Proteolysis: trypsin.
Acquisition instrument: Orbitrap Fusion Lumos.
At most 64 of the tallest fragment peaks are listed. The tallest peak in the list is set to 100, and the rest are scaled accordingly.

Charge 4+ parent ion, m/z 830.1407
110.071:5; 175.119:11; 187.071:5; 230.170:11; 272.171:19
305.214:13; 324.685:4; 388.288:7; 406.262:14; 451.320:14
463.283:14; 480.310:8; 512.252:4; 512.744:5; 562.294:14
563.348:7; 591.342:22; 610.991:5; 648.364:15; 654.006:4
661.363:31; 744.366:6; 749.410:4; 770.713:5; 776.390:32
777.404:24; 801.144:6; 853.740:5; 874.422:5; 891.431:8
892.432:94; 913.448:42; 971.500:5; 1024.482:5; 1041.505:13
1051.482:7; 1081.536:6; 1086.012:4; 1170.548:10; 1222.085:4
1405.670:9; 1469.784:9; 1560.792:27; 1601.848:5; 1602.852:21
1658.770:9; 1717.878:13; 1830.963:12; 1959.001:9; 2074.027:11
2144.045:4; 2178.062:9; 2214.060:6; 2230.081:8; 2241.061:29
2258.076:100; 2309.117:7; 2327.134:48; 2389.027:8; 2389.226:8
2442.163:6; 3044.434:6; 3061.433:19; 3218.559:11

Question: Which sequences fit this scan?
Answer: [TMTpro]-TGQGEDPS[Phospho]SDELDK[TMTpro]EQHDVTNATR
Certainty: good
Other possibilities: [TMTpro]-TGQGEDPSS[Phospho]DELDK[TMTpro]EQHDVTNATR (speculative)
The peaks do not settle the modification site.

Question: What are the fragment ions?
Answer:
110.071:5 H immonium; 175.119:11 y1; 187.071:5 int GE; 230.170:11 unknown; 272.171:19 unknown
305.214:13 cleaved tag; 324.685:4 unknown; 388.288:7 unknown; 406.262:14 b1; 451.320:14 unknown
463.283:14 b2; 480.310:8 unknown; 512.252:4 y9-H2O²⁺; 512.744:5 y9-NH3²⁺; 562.294:14 y5
563.348:7 a3; 591.342:22 b3; 610.991:5 y13³⁺; 648.364:15 b4; 654.006:4 y14³⁺
661.363:31 y6; 744.366:6 unknown; 749.410:4 a5; 770.713:5 unknown; 776.390:32 y7
777.404:24 b5; 801.144:6 unknown; 853.740:5 unknown; 874.422:5 b6-H2O; 891.431:8 unknown
892.432:94 b6; 913.448:42 y8; 971.500:5 y14-H2O²⁺; 1024.482:5 y9-NH3; 1041.505:13 y9
1051.482:7 unknown; 1081.536:6 y16²⁺; 1086.012:4 unknown; 1170.548:10 y10; 1222.085:4 y19-H3PO4²⁺
1405.670:9 unknown; 1469.784:9 unknown; 1560.792:27 unknown; 1601.848:5 unknown; 1602.852:21 y11
1658.770:9 unknown; 1717.878:13 y12; 1830.963:12 y13; 1959.001:9 unknown; 2074.027:11 unknown
2144.045:4 y16-H2O; 2178.062:9 unknown; 2214.060:6 unknown; 2230.081:8 unknown; 2241.061:29 unknown
2258.076:100 unknown; 2309.117:7 unknown; 2327.134:48 unknown; 2389.027:8 unknown; 2389.226:8 unknown
2442.163:6 unknown; 3044.434:6 unknown; 3061.433:19 unknown; 3218.559:11 unknown

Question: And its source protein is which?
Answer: E3 UFM1-protein ligase 1 (Ufl1, Q8CCJ3), residues 745 to 768.

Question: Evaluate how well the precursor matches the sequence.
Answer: m/z calculated: 830.1408. Resulting error: -0.1 ppm.

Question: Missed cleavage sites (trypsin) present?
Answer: The peptide has 1, after K14.

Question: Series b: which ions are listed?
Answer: b1, b2, b3, b4, b5 and b6.